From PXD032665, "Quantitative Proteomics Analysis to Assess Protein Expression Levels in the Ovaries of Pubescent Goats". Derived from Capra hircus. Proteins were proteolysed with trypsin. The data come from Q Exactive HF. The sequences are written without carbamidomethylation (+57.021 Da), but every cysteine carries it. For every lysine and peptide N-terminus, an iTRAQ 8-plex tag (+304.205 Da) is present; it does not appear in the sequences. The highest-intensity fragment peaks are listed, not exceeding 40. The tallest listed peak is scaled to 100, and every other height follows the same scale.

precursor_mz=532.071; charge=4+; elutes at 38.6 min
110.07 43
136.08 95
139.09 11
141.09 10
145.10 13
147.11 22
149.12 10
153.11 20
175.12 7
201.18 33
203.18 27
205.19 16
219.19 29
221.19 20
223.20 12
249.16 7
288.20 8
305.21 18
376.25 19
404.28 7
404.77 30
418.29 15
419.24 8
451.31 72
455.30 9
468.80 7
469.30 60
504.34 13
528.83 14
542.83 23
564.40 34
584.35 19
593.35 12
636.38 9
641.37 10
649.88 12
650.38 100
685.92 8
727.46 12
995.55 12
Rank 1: AKEFTNVYIK
Reliability: confident
Next best: none
Monoisotopic mass: 2124.2711 Da | Bonds covered: 9 of 9 | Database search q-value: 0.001 | Observed mass: 2124.255 Da | Order not shown by the fragments: none
Explained peaks: 136.08 = immonium Y, 305.21 = cleaved tag, 376.25 = b1, 404.77 = b2++, 451.31 = y1, 469.30 = b3++, 542.83 = b4++, 564.40 = y2, 584.35 = b5-H2O++, 593.35 = b5++, 641.37 = b6-H2O++, 650.38 = b6++, 727.46 = y3